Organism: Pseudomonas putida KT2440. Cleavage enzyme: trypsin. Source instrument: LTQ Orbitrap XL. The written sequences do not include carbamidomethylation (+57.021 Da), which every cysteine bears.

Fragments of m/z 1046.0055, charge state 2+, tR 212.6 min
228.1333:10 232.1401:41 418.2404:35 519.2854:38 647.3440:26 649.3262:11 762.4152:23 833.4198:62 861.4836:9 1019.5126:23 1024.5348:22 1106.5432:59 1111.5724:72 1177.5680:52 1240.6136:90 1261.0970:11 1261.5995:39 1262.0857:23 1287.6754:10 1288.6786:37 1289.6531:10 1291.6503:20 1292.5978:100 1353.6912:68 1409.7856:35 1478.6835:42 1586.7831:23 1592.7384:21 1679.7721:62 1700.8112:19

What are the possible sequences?
LGLQSNWDASWWQTSVGR [99%]

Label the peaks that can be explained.
232.14 y2+; 418.24 y4+; 519.29 y5+; 647.34 y6+; 833.42 y7+; 1019.51 y8+; 1106.54 y9+; 1177.57 y10+; 1292.60 y11+; 1478.68 y12+; 1592.74 y13+; 1679.77 y14+

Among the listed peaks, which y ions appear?
y2, y4, y5, y6, y7, y8, y9, y10, y11, y12, y13 and y14.

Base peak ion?
Assignment for m/z 1292.5978: y11+, i.e. the last 11 residues (DASWWQTSVGR), charge 1+.

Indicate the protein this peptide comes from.
Lipid A deacylase (pagL-I, Q88PW1), residues 42 to 59.